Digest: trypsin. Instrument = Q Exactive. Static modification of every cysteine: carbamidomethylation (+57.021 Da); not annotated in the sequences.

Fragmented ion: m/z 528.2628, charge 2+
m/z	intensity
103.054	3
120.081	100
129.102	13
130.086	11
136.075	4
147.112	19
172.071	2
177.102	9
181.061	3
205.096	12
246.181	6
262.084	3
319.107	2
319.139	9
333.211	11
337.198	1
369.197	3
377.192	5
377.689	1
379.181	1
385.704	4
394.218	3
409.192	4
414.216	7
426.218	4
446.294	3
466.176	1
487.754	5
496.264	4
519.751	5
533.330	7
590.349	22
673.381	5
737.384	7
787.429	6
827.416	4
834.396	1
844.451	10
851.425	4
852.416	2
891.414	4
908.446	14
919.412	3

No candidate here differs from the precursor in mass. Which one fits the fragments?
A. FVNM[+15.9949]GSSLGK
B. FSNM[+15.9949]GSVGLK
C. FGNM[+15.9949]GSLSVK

C, namely FGNM[+15.9949]GSLSVK. How many b and y ions match? 2 for A, 2 for B and 14 for C.

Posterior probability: 0.99
Fragment assignments: y1 at 147.112, y2 at 246.181, y3 at 333.211, y4 at 446.294, y5 at 533.330, y6 at 590.349, y7 at 737.384, y7(2+) at 369.197, y8 at 851.425, y8(2+) at 426.218, y9 at 908.446, b2 at 205.096, b3 at 319.139, b4 at 466.176, y1-H2O at 129.102, y1-NH3 at 130.086, y7-CH4SO(2+) at 337.198, y8-CH4SO at 787.429, y8-NH3 at 834.396, y8-CH4SO(2+) at 394.218, y9-CH4SO at 844.451, a2 at 177.102, p-CH4SO(2+) at 496.264, p-NH3(2+) at 519.751, internal-GN at 172.071, internal-NM[+15.9949] at 262.084, internal-GNM[+15.9949] at 319.107, imm F at 120.081